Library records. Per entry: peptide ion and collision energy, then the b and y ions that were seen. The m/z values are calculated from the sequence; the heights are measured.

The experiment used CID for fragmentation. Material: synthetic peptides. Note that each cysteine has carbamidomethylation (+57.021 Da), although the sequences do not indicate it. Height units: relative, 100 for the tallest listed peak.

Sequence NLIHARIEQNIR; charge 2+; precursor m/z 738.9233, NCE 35
228.134=10 b2, 288.203=8 y2, 341.218=18 b3, 353.211=2 b6(2+), 402.246=6 y3, 464.770=3 y7(2+),
474.275=4 b8(2+), 478.277=26 b4, 500.288=6 y8(2+), 530.305=90 y4, 538.304=12 b9(2+), 549.314=16 b5,
568.818=22 y9(2+), 595.325=67 b10(2+), 625.360=23 y10(2+), 651.867=13 b11(2+), 659.347=25 y5, 681.902=14 y11(2+),
705.415=25 b6, 772.431=44 y6, 818.500=11 b7, 928.532=5 y7, 947.542=100 b8, 999.569=7 y8,
1075.601=14 b9, 1136.628=6 y9, 1189.644=26 b10, 1249.712=1 y10, 1302.728=39 b11, 1362.796=1 y11

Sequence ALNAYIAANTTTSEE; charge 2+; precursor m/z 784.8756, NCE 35
277.103=6 y2, 299.171=9 b3, 364.135=8 y3, 370.208=9 b4, 465.183=10 y4, 533.272=21 b5,
566.230=17 y5, 646.356=69 b6, 667.278=40 y6, 717.393=37 b7, 788.430=3 b8, 852.358=40 y8,
902.473=15 b9, 923.395=100 y9, 1003.521=10 b10, 1036.479=30 y10, 1104.568=6 b11, 1199.543=10 y11,
1205.616=9 b12, 1270.580=3 y12, 1292.648=9 b13, 1384.623=1 y13, 1421.691=7 b14

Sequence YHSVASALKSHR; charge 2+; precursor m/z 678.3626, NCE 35
301.130=69 b2, 312.178=6 y2, 323.153=1 b6(2+), 356.217=1 y6(2+), 388.162=14 b3, 399.210=29 y3,
415.214=1 b8(2+), 435.251=11 y8(2+), 479.261=1 b9(2+), 487.230=7 b4, 527.305=26 y4, 528.301=43 y10(2+),
558.267=16 b5, 591.307=8 b11(2+), 596.831=33 y11(2+), 640.389=20 y5, 711.426=16 y6, 716.336=7 b7,
798.458=38 y7, 829.420=18 b8, 869.495=60 y8, 957.515=10 b9, 968.564=35 y9, 1044.547=5 b10,
1055.596=100 y10, 1181.606=10 b11, 1192.655=1 y11

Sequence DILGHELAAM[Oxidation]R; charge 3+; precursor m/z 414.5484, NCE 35
175.119=1 y1, 197.099=1 y3(2+), 229.118=20 b2, 232.618=1 y4(2+), 289.160=1 y5(2+), 322.154=1 y2,
333.166=1 b6(2+), 342.202=4 b3, 353.681=1 y6(2+), 389.708=2 b7(2+), 393.191=4 y3, 399.224=1 b4,
422.211=2 y7(2+), 425.227=1 b8(2+), 450.721=27 y8(2+), 460.745=1 b9(2+), 464.229=4 y4, 507.263=100 y9(2+),
534.263=1 b10(2+), 536.283=1 b5, 563.805=1 y10(2+), 577.313=1 y5, 665.325=1 b6, 706.355=1 y6,
778.409=1 b7, 849.446=1 b8

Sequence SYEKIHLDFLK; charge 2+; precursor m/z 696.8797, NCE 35
251.103=12 b2, 260.197=8 y2, 311.166=1 b5(2+), 318.192=1 y5(2+), 380.145=15 b3, 407.265=47 y3,
436.237=2 b7(2+), 443.263=3 y7(2+), 493.751=4 b8(2+), 507.311=27 y8(2+), 508.240=18 b4, 522.292=29 y4,
567.285=18 b9(2+), 571.832=41 y9(2+), 621.324=52 b5, 623.827=19 b10(2+), 635.376=36 y5, 653.364=18 y10(2+),
758.383=25 b6, 772.435=100 y6, 871.467=27 b7, 885.519=73 y7, 986.494=67 b8, 1013.614=27 y8,
1133.563=17 b9, 1142.657=19 y9, 1246.647=33 b10, 1305.720=1 y10

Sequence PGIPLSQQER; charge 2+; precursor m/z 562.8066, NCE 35
155.081=1 b2, 175.119=1 y1, 268.166=17 b3, 304.162=1 y2, 324.159=1 y5(2+), 365.218=1 b4,
380.701=1 y6(2+), 429.227=22 y7(2+), 432.220=2 y3, 478.302=2 b5, 485.769=6 y8(2+), 514.280=1 y9(2+),
647.311=8 y5, 693.393=1 b7, 760.395=3 y6, 821.452=1 b8, 857.448=100 y7, 950.494=1 b9,
970.532=1 y8, 1027.553=2 y9

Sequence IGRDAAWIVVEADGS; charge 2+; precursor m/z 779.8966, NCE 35
278.098=1 y3, 327.214=1 b3, 349.135=3 y4, 385.701=1 b7(2+), 442.241=7 b4, 442.243=7 b8(2+),
478.178=15 y5, 491.777=6 b9(2+), 513.278=2 b5, 541.311=10 b10(2+), 577.246=16 y6, 584.315=8 b6,
605.833=18 b11(2+), 641.351=7 b12(2+), 676.315=14 y7, 694.844=1 y13(2+), 698.865=13 b13(2+), 723.355=6 y14(2+),
727.375=83 b14(2+), 770.394=9 b7, 789.399=2 y8, 883.478=32 b8, 975.478=3 y9, 982.547=64 b9,
1046.515=1 y10, 1081.615=100 b10, 1117.552=1 y11, 1210.658=20 b11, 1232.579=1 y12, 1281.695=3 b12,
1388.680=1 y13, 1396.722=1 b13, 1445.702=1 y14

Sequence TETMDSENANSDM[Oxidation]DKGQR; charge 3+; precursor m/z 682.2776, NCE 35
231.098=5 b2, 244.651=1 y4(2+), 302.164=1 y5(2+), 303.178=1 y2, 332.145=2 b3, 360.199=1 y3,
375.682=1 y6(2+), 433.195=1 y7(2+), 463.186=1 b4, 476.711=1 y8(2+), 488.294=1 y4, 533.733=1 y9(2+),
569.251=1 y10(2+), 578.213=2 b5, 603.321=1 y5, 626.273=5 y11(2+), 665.245=2 b6, 690.794=2 y12(2+),
734.310=12 y13(2+), 750.356=1 y6, 791.824=27 y14(2+), 794.287=1 b7, 843.317=1 b15(2+), 857.344=21 y15(2+),
865.383=1 y7, 908.330=100 b8, 935.857=1 b17(2+), 952.415=1 y8, 972.389=1 y17(2+), 979.367=1 b9,
1066.458=1 y9, 1093.410=1 b10, 1137.495=1 y10, 1180.442=1 b11, 1251.538=1 y11, 1295.469=1 b12

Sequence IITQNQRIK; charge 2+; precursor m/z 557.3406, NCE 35
227.175=11 b2, 260.197=3 y2, 328.223=3 b3, 329.703=1 y5(2+), 393.733=4 y6(2+), 416.298=6 y3,
427.746=5 b7(2+), 444.257=100 y7(2+), 456.282=1 b4, 484.288=3 b8(2+), 500.799=26 y8(2+), 544.357=7 y4,
570.325=2 b5, 658.399=19 y5, 698.383=1 b6, 786.458=10 y6, 854.484=8 b7, 887.506=53 y7,
967.568=15 b8, 1000.590=2 y8